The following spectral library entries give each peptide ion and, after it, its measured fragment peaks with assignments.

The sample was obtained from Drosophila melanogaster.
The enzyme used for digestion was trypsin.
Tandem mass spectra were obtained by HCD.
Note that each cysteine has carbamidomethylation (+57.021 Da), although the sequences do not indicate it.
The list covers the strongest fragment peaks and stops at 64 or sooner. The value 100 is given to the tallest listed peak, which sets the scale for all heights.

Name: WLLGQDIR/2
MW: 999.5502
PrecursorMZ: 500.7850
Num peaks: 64
110.072 21
119.050 5
120.081 24
123.045 8
129.103 15
130.066 17
132.081 10
136.076 65
143.118 7
147.045 11
147.113 6
159.092 41 imm W
162.022 5
165.055 34
170.061 22
171.113 6
175.120 26 y1
179.049 24
182.082 36
183.150 8
185.165 11
186.124 5
187.087 6
187.108 15
193.098 18
197.129 5
198.128 4
199.181 6
200.144 18
210.656 17
210.670 33
210.680 9
210.689 7
210.698 7
210.706 5
227.155 9
249.160 7
255.150 42
268.166 6
272.177 67 a2
277.156 7
283.145 9
288.204 65 y2
300.172 21 b2
303.215 18
303.390 7
303.411 5
331.177 8
333.168 7
340.151 8
351.178 7
382.209 7
416.261 6
469.226 5
495.294 9
531.328 7
588.313 36 y5
626.399 14
644.410 7
701.397 100 y6
725.469 5
779.447 5
788.429 12
814.483 35 y7
Conf.: 99%

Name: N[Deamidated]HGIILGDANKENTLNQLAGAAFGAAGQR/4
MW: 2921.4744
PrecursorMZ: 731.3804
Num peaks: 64
101.072 19 imm Q
104.054 45
120.081 100 imm F
129.067 12
129.103 38
136.076 24
147.113 17
175.119 15 y1
215.140 11
217.135 12
219.081 11
221.096 33
225.099 13 a2
226.120 18
229.120 16
233.166 30
243.110 14
243.135 14
245.129 16
247.075 21
258.146 14
261.161 22
267.117 61
295.112 81
303.405 58
310.116 14 b3
341.220 48
360.201 19 y3
373.224 20
394.181 49
423.200 16 b4
431.238 14 y4
502.275 19 y5
536.285 27 b5
556.311 16
556.815 49
559.298 77 y6
581.333 14
649.371 16 b6
674.993 12
675.054 11
706.364 58 y7
728.402 13
739.867 12 b14(2+)
777.405 42 y8
796.413 12 b15(2+)
843.460 22
848.444 11 y9
881.474 11
884.507 11
899.485 11
905.462 60 y10
917.462 21 b17(2+)
921.545 65
976.499 43 y11
1012.563 15
1053.551 15
1068.612 33
1112.625 14
1125.649 15
1167.684 12
1186.598 11
1200.626 22 y13-NH3
1240.680 31
Conf.: 95%

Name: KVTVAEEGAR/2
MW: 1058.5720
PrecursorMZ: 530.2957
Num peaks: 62
101.072 2
101.108 6 a1
110.072 2
115.087 3
116.387 2
120.474 2
122.042 2
129.103 100
136.076 3
143.082 3
147.114 3
154.933 2
155.119 4
158.093 3 y1-NH3
173.130 5 int(VT-CO)
175.120 10 y1
178.054 7
183.150 14
185.130 3
200.177 3 a2
201.124 4 int(VT)
207.065 2
210.106 2
210.161 5 b2-H2O
210.964 3
210.974 10
210.988 33
210.999 11
211.008 8
211.017 7
211.025 4
211.145 3 b2-NH3
218.150 2
228.172 6 b2
258.109 4 int(EGA)
284.789 2
293.199 2
303.179 6 y3
303.406 10
319.091 8
351.179 2
357.367 2
363.261 2
400.292 3
432.222 8 y4
455.588 2
494.953 2
512.294 2
513.271 2
561.266 8 y5
617.292 3
622.120 3
632.302 24 y6
654.509 3
693.235 2
731.372 20 y7
814.409 4 y8-H2O
832.330 5
832.420 97 y8
918.456 3
931.490 31 y9
959.494 2
Conf.: 99%